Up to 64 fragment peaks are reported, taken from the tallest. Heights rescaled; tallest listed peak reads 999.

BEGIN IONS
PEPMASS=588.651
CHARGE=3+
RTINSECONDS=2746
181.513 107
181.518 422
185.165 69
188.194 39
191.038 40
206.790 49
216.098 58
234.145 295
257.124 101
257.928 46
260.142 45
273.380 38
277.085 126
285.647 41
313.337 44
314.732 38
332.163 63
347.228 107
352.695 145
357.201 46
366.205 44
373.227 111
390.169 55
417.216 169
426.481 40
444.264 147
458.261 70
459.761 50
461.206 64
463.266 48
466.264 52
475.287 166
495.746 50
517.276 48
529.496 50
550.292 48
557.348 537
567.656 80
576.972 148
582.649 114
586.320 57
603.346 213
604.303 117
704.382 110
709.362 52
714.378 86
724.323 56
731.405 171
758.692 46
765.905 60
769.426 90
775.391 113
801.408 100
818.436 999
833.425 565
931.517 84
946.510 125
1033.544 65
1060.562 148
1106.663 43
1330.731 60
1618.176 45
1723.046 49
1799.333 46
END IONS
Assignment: KMIAIM[Oxidation]ELSQQQLSK
ID confidence: 99%
Mods: oxidation on M6
Chemical formula: C75H134N20O24S2
Bond coverage: 12 of 14
From protein: Dynein-1-beta heavy chain, flagellar inner arm I1 complex (DHC10, Q9MBF8)
Order not shown by the fragments: K1-M2, S14-K15
Fragment ions: 234.15 is y2; 347.23 is y3; 475.29 is y4; 603.35 is y5; 731.41 is y6; 366.21 is y6++; 818.44 is y7; 931.52 is y8; 466.26 is y8++; 1060.56 is y9; 604.30 is y10++; 260.14 is b2; 373.23 is b3; 444.26 is b4; 557.35 is b5; 704.38 is b6; 352.70 is b6++; 833.43 is b7; 417.22 is b7++; 946.51 is b8; 1033.54 is b9; 517.28 is b9++; 709.36 is b12++; 765.91 is b13++; 458.26 is y4-NH3; 586.32 is y5-NH3; 714.38 is y6-NH3; 357.20 is y6-H2O++; 801.41 is y7-NH3; 769.43 is b7-CH4SO; 582.65 is precursor-H2O+++; 216.10 is int SQ; 257.12 is int QQ; 277.09 is int M[Oxidation]E; 332.16 is int AIM[Oxidation]; 390.17 is int IM[Oxidation]E; 461.21 is int AIM[Oxidation]E

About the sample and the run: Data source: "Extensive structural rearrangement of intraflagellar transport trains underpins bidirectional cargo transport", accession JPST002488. The sample was sourced from Chlamydomonas reinhardtii. Recorded for this sample: strain: CC-4422 (dhc1b-3, mt+); genotype: dhc1b-3 temperature-sensitive dynein-2 heavy chain mutant; material: cilia; treatment: 34 °C for 10 hours, in situ DSSO cross-linking; medium: Tris-acetate-phosphate (TAP); extract: DSSO cross-linked peptides, size exclusion chromatography fraction; fraction: SEC C4. Digestion enzyme: trypsin. The spectra were recorded on Orbitrap Eclipse.